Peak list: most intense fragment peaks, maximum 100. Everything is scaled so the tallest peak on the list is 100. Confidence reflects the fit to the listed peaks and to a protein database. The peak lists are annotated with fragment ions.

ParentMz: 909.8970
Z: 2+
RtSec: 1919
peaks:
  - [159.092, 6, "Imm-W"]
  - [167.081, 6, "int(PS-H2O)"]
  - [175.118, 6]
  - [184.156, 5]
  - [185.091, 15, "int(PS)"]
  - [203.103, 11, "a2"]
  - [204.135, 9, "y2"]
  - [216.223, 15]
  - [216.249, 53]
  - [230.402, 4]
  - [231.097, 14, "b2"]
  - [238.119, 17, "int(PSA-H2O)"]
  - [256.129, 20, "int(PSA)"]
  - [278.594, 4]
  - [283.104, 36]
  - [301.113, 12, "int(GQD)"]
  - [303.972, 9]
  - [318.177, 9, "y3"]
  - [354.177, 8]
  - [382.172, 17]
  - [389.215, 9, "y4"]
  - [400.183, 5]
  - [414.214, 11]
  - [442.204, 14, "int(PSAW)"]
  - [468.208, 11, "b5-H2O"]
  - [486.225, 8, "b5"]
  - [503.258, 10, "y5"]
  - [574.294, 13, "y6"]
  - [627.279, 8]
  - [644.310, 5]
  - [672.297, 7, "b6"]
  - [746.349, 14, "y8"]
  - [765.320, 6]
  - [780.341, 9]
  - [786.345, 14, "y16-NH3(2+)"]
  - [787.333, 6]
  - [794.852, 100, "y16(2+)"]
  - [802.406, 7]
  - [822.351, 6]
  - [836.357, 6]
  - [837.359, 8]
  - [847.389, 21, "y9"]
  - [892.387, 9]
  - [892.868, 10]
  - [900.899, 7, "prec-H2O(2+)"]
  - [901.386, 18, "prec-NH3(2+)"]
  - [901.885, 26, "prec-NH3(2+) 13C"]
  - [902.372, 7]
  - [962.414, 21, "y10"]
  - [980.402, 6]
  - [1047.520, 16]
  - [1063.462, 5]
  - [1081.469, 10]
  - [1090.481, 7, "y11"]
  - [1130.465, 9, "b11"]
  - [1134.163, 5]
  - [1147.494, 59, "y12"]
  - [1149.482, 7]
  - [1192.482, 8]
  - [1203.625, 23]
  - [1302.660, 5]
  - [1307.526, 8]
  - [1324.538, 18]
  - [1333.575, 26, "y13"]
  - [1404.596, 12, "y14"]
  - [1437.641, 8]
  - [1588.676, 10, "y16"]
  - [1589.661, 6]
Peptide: TEPSAWGQDTGDANANGK 0.99
Mods: none; Elemental formula: C74H111N23O31; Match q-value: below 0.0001; From protein: Metadherin (MTDH, A0A3Q1MQI0); Position in protein: 318-335; Organism: Bos taurus; Order not shown by the fragments: T1-E2, P3-S4, G17-K18

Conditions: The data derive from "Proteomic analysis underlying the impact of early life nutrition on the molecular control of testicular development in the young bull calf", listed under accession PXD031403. Origin (species): Bos taurus. The sample: material: testes parenchyma. Enzymatic digestion was performed using trypsin. Spectra were acquired by HCD fragmentation; the instrument was Q Exactive.